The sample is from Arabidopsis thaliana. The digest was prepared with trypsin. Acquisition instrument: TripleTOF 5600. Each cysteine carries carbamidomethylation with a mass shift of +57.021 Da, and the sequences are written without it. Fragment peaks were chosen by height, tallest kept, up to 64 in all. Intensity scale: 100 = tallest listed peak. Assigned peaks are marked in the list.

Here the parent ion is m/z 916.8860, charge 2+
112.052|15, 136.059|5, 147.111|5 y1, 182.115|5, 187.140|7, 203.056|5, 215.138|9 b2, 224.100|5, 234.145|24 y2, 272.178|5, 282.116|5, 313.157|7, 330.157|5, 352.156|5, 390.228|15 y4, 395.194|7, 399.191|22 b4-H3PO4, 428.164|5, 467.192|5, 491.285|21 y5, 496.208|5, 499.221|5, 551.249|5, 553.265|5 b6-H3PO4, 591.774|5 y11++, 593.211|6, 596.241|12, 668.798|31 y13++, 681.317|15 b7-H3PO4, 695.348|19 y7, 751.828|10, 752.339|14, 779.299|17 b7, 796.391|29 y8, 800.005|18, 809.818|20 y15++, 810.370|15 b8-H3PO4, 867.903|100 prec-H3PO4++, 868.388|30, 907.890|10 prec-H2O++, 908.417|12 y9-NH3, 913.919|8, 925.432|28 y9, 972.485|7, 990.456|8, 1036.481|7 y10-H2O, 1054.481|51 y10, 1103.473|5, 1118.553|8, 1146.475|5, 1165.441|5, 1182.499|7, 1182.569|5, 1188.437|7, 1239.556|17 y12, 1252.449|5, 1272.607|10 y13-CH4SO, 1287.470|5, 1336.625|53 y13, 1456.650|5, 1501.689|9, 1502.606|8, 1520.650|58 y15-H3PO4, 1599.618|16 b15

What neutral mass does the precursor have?
The value is 1831.757 Da, the product of (m/z − 1.00728) and 2.

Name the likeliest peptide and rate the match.
#1 TIDS(+79.97)PGQEETGM(+15.99)TGVSK - 99%

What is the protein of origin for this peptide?
Transcription factor Pur-alpha 1 (PURA1, Q9SKZ1), residues 204 to 220 (not unique: other genes encoding it, 1).

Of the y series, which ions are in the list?
y1, y2, y4, y5, y7, y8, y9, y10, y11, y12, y13 and y15.

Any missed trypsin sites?
No.

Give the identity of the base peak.
Identity of m/z 867.903: prec-H3PO4++ - the whole peptide after loss of phosphoric acid.